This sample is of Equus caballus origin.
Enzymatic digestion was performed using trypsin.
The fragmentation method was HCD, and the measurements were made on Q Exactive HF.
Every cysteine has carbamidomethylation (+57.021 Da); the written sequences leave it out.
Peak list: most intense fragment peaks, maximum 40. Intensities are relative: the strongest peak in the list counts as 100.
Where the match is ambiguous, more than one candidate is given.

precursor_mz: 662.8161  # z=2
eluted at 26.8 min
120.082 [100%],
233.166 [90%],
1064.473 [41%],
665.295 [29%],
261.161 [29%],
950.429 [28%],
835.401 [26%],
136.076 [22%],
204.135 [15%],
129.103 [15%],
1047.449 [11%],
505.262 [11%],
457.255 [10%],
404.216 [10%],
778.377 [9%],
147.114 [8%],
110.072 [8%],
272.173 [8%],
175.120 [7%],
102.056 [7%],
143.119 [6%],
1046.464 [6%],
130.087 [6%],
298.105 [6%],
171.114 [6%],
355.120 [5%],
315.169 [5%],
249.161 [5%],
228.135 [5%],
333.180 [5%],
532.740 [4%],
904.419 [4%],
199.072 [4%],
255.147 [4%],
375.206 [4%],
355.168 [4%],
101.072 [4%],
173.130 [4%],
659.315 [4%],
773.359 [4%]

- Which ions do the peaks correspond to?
  102.06 = immonium E, 120.08 = immonium F, 129.10 = y1-H2O, 130.09 = y1-NH3, 143.12 = internal-GI-CO, 147.11 = y1, 171.11 = internal-GI, 204.14 = y2, 228.14 = internal-LN, 233.17 = a2, 261.16 = b2, 315.17 = y3-H2O, 333.18 = y3, 375.21 = b3, 404.22 = y4, 505.26 = y5, 532.74 = y10++, 665.30 = y6, 778.38 = y7, 835.40 = y8, 950.43 = y9, 1046.46 = y10-H2O, 1047.45 = y10-NH3, 1064.47 = y10

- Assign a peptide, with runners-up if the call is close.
  FLNN[+0.9840]GICTAEGK, probability 0.99